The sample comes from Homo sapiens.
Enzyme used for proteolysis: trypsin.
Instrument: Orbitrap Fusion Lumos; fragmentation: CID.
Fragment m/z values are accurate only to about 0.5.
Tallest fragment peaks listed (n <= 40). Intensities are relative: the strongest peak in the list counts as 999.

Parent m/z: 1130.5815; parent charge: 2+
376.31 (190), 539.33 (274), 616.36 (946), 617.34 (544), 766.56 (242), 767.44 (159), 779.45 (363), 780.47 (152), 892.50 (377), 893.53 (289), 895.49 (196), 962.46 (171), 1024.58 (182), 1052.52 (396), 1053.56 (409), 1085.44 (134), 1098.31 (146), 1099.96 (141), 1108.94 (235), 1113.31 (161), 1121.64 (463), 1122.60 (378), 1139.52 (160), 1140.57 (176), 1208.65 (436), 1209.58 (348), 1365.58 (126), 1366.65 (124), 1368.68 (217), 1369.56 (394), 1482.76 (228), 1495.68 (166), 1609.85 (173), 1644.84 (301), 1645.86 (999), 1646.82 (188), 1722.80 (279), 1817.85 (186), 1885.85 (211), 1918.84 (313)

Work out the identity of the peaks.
[(616.36, "b4"), (1208.65, "y8"), (1052.52, "b7"), (892.50, "b6"), (779.45, "b5"), (1209.58, "y8 M+1"), (1644.84, "y11"), (539.33, "y2"), (766.56, "y4"), (1368.68, "y9"), (895.49, "y5"), (376.31, "y1"), (1024.58, "y6"), (1139.52, "b8"), (780.47, "b5 M+1"), (1365.58, "b10"), (1366.65, "b10 M+1")]

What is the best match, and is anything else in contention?
1) [+229.1629]-ITGDYLC[+57.0215]SPEENIYK[+229.1629]	0.99

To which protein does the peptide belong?
Protein unc-119 homolog A (UNC119, Q13432), residues 71 to 85.